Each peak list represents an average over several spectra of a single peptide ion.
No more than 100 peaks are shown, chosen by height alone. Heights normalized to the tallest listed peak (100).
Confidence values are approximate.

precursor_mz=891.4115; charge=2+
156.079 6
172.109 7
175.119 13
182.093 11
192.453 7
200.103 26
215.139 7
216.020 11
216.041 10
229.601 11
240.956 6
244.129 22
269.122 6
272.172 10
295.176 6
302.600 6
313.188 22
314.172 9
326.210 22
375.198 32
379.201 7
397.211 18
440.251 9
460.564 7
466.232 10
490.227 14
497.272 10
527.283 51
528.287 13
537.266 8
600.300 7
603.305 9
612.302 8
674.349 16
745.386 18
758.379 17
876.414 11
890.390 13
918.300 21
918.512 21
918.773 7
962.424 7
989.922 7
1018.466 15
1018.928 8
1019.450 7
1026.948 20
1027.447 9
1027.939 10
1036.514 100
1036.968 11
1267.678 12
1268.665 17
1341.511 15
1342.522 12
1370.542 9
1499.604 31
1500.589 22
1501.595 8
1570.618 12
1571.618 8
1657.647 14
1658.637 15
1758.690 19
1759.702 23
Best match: QAITSAGTGCM[+15.9949]AALDAER
Posterior probability: 90%
Competing matches: none
Elemental formula: C70H120N22O28S2
Calculated mass: 1780.8084 Da
Bonds covered: 8 of 17
Protein's organism: Escherichia coli
Marked peaks:
172.109 a2
175.119 y1
182.093 b2-H2O
200.103 b2
295.176 b3-H2O
313.188 b3
375.198 y3
397.211 b4-NH3
490.227 y4
603.305 y5
612.302 b7-NH3
674.349 y6
745.386 y7

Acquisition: Material from Escherichia coli was analysed. Which fragmentation method? HCD.